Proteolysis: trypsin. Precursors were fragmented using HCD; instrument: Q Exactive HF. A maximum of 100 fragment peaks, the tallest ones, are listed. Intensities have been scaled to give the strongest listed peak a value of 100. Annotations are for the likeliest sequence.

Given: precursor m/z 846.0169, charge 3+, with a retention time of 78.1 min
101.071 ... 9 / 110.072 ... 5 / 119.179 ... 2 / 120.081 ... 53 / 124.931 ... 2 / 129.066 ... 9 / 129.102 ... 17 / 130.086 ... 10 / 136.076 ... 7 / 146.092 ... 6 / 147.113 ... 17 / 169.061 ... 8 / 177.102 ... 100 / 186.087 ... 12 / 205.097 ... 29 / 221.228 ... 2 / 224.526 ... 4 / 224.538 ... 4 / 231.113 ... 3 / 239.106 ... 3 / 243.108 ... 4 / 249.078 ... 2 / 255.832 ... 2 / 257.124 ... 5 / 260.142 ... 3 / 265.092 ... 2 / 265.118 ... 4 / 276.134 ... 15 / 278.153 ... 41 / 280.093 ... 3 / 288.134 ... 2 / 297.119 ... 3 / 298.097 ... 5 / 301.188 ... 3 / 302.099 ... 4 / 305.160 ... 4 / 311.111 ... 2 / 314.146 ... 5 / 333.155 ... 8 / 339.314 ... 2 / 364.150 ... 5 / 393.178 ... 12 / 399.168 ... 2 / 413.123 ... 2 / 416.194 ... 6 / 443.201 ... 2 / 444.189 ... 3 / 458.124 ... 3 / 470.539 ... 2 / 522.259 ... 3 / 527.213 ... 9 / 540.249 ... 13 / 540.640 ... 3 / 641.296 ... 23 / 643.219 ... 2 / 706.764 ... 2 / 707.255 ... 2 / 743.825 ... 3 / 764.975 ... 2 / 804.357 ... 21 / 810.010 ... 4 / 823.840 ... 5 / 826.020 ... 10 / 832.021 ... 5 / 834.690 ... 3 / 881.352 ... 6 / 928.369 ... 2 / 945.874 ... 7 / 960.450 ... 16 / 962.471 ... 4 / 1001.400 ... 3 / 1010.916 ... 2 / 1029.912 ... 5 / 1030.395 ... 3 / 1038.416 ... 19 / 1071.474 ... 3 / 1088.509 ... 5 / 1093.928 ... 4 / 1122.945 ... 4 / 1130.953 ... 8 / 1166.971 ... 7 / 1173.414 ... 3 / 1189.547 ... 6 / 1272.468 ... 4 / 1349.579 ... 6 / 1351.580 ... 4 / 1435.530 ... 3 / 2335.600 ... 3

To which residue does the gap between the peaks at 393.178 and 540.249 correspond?
The interval measures 147.071 and matches phenylalanine (F), residue mass 147.068.

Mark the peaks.
Q immonium 101.071, H immonium 110.072, F immonium 120.081, int AG 129.066, y1-H2O 129.102, y1-NH3 130.086, Y immonium 136.076, y1 147.113, a2 177.102, int GQ 186.087, b2 205.097, int GQG 243.108, int AGQ 257.124, y2-H2O 260.142, int YT 265.118, b3 276.134, y2 278.153, int C[Carbamidomethyl]H 298.097, a4 305.160, int QGQ 314.146, b4 333.155, int TFD 364.150, y3 393.178, int DC[Carbamidomethyl]H 413.123, b5-H2O 443.201, b5-NH3 444.189, int C[Carbamidomethyl]HC[Carbamidomethyl] 458.124, int YTFD 527.213, y4 540.249, y5 641.296, y12++ 743.825, y6 804.357, y13++ 823.840, y14++ 881.352, y15++ 945.874, y8 960.450, y16-NH3++ 1001.400, y17++ 1038.416, y9-NH3 1071.474, y9 1088.509, y18-NH3++ 1093.928, y19++ 1130.953, y10 1189.547, y11 1349.579

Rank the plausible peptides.
GFAGQGQEDC[Carbamidomethyl]HC[Carbamidomethyl]TQGVYTFDMK
Certainty: 0.99

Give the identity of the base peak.
The ion a2 accounts for m/z 177.102: the first 2 residues (GF), charge 1+, minus CO.